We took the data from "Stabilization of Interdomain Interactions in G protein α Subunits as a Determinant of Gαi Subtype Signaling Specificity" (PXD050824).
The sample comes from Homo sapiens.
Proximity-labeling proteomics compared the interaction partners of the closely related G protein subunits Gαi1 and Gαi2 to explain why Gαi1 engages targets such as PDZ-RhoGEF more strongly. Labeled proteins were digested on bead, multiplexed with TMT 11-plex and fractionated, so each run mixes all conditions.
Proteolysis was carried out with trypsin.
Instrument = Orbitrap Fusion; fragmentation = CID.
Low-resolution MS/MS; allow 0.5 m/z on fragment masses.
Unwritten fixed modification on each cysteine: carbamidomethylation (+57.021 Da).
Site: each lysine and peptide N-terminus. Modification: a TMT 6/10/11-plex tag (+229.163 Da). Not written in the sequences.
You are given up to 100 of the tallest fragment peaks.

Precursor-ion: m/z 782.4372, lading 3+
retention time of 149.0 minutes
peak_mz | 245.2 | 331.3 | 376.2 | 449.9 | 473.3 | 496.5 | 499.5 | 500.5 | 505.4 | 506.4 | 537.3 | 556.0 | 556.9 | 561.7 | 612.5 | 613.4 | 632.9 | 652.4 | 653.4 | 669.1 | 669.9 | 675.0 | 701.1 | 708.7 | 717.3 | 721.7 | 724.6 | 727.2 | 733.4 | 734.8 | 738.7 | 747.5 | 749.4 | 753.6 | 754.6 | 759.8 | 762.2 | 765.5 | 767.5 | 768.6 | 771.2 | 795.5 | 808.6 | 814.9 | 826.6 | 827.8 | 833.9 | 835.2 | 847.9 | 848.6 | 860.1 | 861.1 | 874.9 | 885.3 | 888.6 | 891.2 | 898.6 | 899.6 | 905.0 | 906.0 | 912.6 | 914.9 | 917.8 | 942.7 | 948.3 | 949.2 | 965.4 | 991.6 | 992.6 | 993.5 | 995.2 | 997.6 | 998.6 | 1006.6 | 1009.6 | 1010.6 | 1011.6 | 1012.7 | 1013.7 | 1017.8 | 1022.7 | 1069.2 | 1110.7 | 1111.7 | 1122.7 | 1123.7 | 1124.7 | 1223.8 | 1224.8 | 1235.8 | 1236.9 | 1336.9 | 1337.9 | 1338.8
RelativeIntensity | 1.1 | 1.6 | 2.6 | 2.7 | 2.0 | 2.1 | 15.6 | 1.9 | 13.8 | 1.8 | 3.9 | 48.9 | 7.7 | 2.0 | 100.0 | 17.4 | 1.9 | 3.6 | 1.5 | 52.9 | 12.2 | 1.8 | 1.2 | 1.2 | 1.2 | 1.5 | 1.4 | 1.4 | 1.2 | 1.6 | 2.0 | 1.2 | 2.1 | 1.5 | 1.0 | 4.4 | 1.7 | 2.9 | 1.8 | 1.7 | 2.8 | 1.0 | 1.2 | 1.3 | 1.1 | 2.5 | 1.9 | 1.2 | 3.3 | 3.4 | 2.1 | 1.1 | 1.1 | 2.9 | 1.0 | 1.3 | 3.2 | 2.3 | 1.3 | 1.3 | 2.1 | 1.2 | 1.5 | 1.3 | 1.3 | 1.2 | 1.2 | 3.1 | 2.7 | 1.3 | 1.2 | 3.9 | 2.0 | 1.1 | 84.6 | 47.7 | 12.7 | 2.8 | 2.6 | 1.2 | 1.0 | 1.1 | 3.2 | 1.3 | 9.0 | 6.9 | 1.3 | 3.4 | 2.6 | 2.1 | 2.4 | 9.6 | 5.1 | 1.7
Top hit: TPQGPGMVLLLPFIDSFQR [high]
Mods: only the fixed ones; Chemical formula: C106[13C]4H174N25[15N]O28S; Error: +3.5 ppm; Backbone bonds with an ion: 9 of 18; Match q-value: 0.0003; Organism: Homo sapiens; Measured neutral mass: 2344.290 Da
Labelled peaks: 612.5 -> b10^2+, 1009.6 -> y8, 669.1 -> b11^2+, 556.0 -> b9^2+, 1010.6 -> y8 iso1, 499.5 -> b8^2+, 505.4 -> y8^2+, 1336.9 -> b11, 1122.7 -> y9, 1123.7 -> y9 iso1, 1337.9 -> b11 iso1, 537.3 -> y4, 997.6 -> b8, 652.4 -> y5, 1223.8 -> b10, 1110.7 -> b9, 898.6 -> b7, 991.6 -> y8-18, 765.5 -> y6, 1224.8 -> b10 iso1, 899.6 -> b7 iso1, 1235.8 -> y10, 912.6 -> y7, 749.4 -> b6-18, 998.6 -> b8 iso1, 653.4 -> y5 iso1, 1111.7 -> b9 iso1